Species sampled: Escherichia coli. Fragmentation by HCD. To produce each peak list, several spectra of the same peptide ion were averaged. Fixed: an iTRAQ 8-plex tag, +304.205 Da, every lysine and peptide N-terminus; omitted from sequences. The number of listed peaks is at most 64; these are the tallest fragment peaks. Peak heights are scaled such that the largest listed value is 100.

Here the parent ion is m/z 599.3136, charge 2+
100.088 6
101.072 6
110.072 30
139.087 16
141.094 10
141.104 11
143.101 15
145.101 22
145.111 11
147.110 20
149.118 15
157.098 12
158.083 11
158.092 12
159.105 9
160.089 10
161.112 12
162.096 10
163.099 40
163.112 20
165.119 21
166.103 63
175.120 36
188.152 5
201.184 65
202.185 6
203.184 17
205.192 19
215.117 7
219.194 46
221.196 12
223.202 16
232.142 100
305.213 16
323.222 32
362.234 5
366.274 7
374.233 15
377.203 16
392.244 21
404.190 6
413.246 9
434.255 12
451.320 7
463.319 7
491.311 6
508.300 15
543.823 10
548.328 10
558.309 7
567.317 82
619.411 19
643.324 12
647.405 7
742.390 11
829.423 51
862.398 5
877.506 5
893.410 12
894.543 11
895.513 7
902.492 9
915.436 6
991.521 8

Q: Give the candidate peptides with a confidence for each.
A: SVGVM[Oxidation]GDGR
P(correct): 0.99

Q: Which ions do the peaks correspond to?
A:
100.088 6 ?
101.072 6 ?
110.072 30 ?
139.087 16 ?
141.094 10 ?
141.104 11 ?
143.101 15 ?
145.101 22 ?
145.111 11 ?
147.110 20 ?
149.118 15 ?
157.098 12 ?
158.083 11 ?
158.092 12 y1-NH3
159.105 9 ?
160.089 10 ?
161.112 12 ?
162.096 10 ?
163.099 40 ?
163.112 20 ?
165.119 21 ?
166.103 63 ?
175.120 36 y1
188.152 5 ?
201.184 65 ?
202.185 6 ?
203.184 17 ?
205.192 19 ?
215.117 7 y2-NH3
219.194 46 ?
221.196 12 ?
223.202 16 ?
232.142 100 y2
305.213 16 whole tag
323.222 32 ?
362.234 5 ?
366.274 7 ?
374.233 15 ?
377.203 16 ?
392.244 21 b1
404.190 6 y4
413.246 9 ?
434.255 12 ?
451.320 7 ?
463.319 7 a2
491.311 6 b2
508.300 15 ?
543.823 10 ?
548.328 10 b3
558.309 7 ?
567.317 82 prec-CH4SO²⁺
619.411 19 a4
643.324 12 y7-CH4SO
647.405 7 b4
742.390 11 y8-CH4SO
829.423 51 ?
862.398 5 ?
877.506 5 ?
893.410 12 ?
894.543 11 ?
895.513 7 ?
902.492 9 b7-CH4SO
915.436 6 ?
991.521 8 ?

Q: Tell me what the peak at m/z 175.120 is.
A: The peak at m/z 175.120 belongs to y1, i.e. the last residue (R), charge 1+.

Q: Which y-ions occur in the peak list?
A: y1, y2 and y4.

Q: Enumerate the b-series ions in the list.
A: b1, b2, b3 and b4.